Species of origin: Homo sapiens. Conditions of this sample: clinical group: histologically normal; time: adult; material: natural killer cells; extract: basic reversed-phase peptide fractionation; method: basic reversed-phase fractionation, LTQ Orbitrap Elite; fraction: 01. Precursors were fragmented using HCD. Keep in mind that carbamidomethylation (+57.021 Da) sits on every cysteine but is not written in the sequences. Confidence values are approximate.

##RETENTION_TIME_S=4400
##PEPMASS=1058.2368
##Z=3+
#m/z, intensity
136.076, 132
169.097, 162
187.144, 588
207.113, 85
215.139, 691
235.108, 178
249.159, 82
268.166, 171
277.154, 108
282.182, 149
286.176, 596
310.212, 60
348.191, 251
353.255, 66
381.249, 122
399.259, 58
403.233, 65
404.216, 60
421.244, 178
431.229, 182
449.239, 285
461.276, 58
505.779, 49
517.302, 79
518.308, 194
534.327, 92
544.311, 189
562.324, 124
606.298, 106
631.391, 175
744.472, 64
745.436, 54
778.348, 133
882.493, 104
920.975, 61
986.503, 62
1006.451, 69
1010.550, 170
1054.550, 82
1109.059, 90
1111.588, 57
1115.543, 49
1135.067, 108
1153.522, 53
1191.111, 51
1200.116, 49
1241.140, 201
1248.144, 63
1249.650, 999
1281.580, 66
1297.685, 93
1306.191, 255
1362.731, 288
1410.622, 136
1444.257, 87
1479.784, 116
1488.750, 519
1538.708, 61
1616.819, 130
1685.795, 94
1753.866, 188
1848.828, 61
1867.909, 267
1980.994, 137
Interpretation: TLAYLLPAIVHINHQPYLERGDGPICLV, probability 90%
Formula: C146H230N38O39S | Theoretical neutral mass: 3171.6903 Da | Intensity explained: 81% | Bond coverage: 13 of 27 | Protein: Probable ATP-dependent RNA helicase DDX17 (DDX17, Q92841) | Species: Homo sapiens
Identified fragments: immonium Y 136.076; internal-PA 169.097; a2 187.144; internal-AY-CO 207.113; b2 215.139; internal-AY 235.108; internal-YL-CO 249.159; b3-H2O 268.166; internal-YL 277.154; internal-LPA 282.182; b3 286.176; internal-LAY 348.191; internal-PAIV 381.249; a4 421.244; b4-H2O 431.229; b4 449.239; internal-LAYL 461.276; internal-PAIVH 518.308; a5 534.327; b5-H2O 544.311; b5 562.324; internal-PAIVHI 631.391; b16-H2O++ 882.493; y9 986.503; y19++ 1109.059; y10 1115.543; y22-NH3++ 1241.140; y22++ 1249.650; y23-NH3++ 1297.685; y23++ 1306.191; y24++ 1362.731; y25++ 1444.257; y26++ 1479.784; y13 1488.750; y14 1616.819; y15 1753.866; y16 1867.909; y17 1980.994